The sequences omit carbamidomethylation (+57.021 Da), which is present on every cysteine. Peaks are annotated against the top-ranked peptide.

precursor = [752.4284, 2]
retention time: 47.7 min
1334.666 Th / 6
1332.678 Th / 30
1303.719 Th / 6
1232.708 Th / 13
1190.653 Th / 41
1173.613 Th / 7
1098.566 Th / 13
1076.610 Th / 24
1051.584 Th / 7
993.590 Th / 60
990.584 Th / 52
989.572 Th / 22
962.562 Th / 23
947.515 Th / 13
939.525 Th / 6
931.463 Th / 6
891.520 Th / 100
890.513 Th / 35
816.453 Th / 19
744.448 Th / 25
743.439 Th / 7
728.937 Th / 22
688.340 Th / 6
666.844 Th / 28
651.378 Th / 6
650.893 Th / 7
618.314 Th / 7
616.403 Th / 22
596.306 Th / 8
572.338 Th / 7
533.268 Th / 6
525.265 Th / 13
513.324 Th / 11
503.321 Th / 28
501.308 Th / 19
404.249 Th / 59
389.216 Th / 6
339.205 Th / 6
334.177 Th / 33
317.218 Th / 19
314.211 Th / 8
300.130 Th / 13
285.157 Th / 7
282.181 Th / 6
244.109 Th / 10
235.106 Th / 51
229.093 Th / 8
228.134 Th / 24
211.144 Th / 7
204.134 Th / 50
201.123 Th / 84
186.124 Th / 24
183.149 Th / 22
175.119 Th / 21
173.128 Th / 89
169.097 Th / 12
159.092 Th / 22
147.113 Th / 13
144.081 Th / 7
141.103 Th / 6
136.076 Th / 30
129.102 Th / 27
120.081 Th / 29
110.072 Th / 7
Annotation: 891.520 [y8] | 173.128 [a2] | 201.123 [b2] | 404.249 [y4] | 204.134 [y2] | 1190.653 [y11] | 120.081 [imm F] | 503.321 [y5] | 129.102 [y1-H2O] | 228.134 [internal-IN] | 186.124 [y2-H2O] | 1076.610 [y10] | 962.562 [y9] | 616.403 [y6] | 317.218 [y3] | 300.130 [internal-NNA] | 147.113 [y1] | 525.265 [b5-NH3] | 229.093 [internal-NN] | 596.306 [b6-NH3] | 314.211 [b3] | 1173.613 [y11-NH3] | 389.216 [internal-FQL]
Sequence: SLINNAFQLVSIGK
Confidence: confident
Modifications: none
Molecular formula: C68H114N18O20
Theoretical neutral mass: 1502.8457 Da
Mass error: -2.3 ppm
From protein: Endoplasmic reticulum aminopeptidase 1 (ERAP1, Q9NZ08)
Location: 638-651
Protein's organism: Homo sapiens
Measured neutral mass: 1502.842 Da
Residues whose order the peaks leave open: S1-L2, F7-Q8

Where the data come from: This sample is of Homo sapiens origin. Conditions of this sample: run type: fraction series; strain: MHCC97H; material: cells; health: hepatocellular carcinoma; method: Q Exactive, data-dependent LC-MS/MS; fraction: fraction 20. Note that fragmentation was by HCD.